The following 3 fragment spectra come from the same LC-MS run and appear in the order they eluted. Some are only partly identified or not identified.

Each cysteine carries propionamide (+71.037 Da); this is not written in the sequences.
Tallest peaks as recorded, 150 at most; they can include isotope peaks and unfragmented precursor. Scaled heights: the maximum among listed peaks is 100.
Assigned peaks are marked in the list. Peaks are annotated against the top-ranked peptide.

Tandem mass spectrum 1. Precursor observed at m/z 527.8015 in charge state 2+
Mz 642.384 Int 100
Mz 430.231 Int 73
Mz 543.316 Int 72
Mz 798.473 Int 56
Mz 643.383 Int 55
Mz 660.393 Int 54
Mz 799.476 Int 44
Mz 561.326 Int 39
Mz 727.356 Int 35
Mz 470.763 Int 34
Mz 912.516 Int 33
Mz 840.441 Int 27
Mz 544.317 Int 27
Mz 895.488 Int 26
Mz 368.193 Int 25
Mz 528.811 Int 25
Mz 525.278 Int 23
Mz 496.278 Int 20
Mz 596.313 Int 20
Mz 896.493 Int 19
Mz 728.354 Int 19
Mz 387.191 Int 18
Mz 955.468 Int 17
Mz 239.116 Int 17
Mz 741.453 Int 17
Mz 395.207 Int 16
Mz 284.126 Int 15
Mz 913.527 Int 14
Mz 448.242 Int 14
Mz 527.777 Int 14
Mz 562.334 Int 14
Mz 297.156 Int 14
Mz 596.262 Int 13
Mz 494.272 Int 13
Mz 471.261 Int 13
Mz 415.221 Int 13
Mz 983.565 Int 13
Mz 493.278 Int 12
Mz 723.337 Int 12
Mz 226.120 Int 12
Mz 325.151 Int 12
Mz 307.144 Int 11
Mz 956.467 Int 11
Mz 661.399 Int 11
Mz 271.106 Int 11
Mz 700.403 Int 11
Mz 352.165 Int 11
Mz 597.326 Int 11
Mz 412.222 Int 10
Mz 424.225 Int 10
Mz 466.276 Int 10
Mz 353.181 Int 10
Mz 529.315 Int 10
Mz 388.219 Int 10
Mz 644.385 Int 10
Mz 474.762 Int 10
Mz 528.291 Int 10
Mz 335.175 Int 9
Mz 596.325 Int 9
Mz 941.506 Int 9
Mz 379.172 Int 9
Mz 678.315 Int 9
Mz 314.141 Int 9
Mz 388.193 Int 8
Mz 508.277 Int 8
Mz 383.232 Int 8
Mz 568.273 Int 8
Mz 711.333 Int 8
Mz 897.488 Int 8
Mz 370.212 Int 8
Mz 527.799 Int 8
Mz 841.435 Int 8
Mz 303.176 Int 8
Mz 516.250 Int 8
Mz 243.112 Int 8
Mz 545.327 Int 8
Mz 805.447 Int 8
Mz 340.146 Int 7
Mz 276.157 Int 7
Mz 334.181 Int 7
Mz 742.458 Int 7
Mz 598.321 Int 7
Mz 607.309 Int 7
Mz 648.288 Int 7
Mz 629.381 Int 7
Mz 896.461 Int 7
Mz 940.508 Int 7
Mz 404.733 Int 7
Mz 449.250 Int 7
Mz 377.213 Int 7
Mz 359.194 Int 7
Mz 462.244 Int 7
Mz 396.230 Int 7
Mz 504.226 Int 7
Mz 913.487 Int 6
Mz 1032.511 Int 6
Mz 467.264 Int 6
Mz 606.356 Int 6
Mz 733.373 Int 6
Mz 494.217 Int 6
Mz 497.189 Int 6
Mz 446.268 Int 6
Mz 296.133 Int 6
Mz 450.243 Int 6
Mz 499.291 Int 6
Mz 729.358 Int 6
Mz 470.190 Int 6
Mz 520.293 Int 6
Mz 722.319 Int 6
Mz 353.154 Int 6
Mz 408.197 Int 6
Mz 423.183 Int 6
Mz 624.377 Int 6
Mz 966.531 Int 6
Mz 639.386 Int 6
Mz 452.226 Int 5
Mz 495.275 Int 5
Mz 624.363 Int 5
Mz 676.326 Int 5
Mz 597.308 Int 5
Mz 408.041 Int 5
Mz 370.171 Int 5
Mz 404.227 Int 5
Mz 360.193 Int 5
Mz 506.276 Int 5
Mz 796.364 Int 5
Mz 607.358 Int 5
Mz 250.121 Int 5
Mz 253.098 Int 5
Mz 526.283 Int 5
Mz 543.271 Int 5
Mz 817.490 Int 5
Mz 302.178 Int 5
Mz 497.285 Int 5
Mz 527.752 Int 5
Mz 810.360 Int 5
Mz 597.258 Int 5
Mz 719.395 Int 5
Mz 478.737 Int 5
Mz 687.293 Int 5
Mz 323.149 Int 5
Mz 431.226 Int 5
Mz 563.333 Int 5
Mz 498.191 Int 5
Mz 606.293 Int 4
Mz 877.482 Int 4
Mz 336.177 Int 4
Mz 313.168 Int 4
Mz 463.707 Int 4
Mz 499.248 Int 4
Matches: unidentified

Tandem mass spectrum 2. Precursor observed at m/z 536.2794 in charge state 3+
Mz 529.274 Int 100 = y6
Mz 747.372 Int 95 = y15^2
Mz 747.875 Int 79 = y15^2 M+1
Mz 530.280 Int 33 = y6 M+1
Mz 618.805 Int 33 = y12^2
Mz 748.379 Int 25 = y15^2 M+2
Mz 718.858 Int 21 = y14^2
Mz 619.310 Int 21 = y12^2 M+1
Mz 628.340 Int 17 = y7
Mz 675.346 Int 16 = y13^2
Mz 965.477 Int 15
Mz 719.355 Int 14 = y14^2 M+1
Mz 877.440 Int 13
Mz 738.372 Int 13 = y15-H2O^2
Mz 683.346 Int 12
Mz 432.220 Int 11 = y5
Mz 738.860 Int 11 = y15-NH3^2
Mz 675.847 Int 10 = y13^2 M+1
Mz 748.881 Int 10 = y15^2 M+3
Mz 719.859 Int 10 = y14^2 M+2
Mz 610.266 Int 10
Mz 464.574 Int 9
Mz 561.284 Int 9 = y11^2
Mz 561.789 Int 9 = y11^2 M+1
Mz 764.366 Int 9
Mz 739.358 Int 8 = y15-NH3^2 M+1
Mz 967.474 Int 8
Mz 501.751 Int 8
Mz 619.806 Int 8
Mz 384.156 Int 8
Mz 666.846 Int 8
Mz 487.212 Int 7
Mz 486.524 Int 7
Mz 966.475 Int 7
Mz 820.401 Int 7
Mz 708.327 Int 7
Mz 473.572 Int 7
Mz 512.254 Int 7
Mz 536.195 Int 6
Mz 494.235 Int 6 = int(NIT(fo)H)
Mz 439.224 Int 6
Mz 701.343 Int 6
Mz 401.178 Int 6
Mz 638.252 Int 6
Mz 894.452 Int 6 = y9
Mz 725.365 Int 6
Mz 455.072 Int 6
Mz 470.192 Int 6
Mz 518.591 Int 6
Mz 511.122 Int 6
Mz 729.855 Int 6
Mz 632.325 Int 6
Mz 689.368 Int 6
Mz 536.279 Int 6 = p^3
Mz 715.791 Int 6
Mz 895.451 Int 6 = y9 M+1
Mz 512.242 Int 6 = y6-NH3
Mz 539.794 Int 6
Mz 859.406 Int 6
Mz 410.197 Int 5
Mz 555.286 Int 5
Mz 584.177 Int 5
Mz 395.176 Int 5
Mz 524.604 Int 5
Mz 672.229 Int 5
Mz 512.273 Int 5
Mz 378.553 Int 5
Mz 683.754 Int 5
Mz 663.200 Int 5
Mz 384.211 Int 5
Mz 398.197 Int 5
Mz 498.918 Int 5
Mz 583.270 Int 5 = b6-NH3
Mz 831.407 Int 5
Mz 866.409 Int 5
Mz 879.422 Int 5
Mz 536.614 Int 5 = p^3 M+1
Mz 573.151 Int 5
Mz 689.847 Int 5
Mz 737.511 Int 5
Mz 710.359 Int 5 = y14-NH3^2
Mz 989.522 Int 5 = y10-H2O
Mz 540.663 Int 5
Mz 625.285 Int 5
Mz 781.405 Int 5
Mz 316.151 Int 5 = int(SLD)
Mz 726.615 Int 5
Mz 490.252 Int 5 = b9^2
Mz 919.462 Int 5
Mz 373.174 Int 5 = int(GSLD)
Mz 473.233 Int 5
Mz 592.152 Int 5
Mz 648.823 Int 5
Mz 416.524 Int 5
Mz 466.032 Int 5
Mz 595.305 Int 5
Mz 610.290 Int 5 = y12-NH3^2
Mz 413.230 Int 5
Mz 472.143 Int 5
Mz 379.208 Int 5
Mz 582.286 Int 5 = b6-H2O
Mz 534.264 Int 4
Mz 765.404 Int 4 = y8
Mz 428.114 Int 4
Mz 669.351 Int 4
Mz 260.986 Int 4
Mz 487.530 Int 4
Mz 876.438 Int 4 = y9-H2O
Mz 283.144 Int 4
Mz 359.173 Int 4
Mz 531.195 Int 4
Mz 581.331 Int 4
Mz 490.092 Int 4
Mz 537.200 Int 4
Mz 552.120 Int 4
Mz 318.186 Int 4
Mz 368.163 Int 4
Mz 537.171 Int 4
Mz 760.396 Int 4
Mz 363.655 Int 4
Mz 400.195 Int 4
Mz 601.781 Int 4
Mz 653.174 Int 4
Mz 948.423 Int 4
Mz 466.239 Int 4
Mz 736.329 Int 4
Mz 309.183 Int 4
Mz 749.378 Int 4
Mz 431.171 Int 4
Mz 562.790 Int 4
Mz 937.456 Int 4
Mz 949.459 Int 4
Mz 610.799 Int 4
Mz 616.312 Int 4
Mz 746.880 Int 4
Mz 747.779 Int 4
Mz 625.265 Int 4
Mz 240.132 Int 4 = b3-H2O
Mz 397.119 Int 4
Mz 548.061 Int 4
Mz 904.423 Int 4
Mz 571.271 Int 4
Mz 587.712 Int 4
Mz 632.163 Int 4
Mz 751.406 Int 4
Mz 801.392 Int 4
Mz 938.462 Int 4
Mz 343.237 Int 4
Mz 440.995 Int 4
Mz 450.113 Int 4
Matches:
1. IGSLDNIT(fo)HVPGGGNK: highly likely
Formula: C68H111N21O24
Protein's organism: Homo sapiens
Residues the ladder does not order: N6-I7, G12-K16

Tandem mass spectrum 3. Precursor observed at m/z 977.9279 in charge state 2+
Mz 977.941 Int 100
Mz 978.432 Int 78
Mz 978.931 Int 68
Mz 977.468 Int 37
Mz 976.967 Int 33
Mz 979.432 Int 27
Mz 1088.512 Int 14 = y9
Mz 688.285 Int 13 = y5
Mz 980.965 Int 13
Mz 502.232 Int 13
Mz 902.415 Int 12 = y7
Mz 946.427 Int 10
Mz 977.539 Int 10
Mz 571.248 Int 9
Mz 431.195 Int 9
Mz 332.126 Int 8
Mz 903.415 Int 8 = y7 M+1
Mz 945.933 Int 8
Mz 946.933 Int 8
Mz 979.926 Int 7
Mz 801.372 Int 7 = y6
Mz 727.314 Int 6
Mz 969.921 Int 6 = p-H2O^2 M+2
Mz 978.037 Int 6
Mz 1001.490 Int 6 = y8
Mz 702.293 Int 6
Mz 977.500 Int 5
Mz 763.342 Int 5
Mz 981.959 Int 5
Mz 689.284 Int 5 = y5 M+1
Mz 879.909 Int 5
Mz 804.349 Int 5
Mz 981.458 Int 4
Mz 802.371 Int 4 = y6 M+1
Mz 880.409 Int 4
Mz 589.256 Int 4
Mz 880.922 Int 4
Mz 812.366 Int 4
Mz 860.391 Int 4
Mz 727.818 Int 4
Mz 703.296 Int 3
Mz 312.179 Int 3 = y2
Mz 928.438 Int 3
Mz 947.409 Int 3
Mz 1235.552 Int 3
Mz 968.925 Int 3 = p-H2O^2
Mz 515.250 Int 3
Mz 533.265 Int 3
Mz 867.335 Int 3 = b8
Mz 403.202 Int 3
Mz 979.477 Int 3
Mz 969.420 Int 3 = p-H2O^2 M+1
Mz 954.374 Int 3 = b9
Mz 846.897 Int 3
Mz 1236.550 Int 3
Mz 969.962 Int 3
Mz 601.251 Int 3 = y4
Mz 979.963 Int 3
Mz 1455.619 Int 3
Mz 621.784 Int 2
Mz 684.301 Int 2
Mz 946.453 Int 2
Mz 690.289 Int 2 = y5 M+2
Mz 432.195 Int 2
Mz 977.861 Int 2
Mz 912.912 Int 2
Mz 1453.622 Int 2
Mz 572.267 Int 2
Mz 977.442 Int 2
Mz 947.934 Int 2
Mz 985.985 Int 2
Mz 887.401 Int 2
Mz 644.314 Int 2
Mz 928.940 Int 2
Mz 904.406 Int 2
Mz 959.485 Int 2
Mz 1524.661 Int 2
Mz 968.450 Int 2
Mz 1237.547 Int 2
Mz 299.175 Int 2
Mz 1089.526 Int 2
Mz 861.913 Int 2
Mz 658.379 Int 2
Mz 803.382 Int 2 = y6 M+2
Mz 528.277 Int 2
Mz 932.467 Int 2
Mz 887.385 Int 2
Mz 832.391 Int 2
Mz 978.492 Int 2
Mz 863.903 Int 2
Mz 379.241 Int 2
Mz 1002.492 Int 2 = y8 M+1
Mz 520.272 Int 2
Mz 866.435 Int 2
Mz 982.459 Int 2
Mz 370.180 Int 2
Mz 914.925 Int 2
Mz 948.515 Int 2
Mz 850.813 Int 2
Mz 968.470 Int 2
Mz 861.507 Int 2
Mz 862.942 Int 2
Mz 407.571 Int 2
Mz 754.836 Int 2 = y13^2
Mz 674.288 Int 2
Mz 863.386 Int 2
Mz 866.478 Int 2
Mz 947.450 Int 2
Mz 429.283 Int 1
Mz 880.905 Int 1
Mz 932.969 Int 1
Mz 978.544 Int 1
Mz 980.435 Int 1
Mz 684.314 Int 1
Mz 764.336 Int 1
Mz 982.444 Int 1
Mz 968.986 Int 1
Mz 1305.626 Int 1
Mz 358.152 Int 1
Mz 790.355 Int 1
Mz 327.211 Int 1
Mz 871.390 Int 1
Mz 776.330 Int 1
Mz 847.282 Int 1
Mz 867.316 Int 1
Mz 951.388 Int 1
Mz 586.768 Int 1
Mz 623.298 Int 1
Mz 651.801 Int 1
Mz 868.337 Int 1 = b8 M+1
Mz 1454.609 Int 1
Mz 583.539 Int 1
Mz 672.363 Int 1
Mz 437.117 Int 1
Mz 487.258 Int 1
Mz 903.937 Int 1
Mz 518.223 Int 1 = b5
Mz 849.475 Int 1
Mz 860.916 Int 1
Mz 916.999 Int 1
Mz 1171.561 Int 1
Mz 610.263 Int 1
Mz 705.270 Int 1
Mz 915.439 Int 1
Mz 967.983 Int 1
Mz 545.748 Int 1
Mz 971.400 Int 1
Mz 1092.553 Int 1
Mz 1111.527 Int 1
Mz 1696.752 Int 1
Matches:
1. (fo)-GFDVASMMSVTLSCDHR: about even

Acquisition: Source organism: Homo sapiens. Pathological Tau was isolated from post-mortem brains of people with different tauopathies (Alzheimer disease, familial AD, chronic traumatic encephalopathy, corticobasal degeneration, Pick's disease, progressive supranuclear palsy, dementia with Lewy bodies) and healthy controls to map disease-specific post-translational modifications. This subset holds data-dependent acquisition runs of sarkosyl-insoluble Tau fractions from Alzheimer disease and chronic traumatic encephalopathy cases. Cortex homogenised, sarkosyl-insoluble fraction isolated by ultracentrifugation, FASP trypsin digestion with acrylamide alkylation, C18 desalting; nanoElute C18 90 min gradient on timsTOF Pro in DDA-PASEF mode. Digestion was done with trypsin. MS instrument: timsTOF Pro.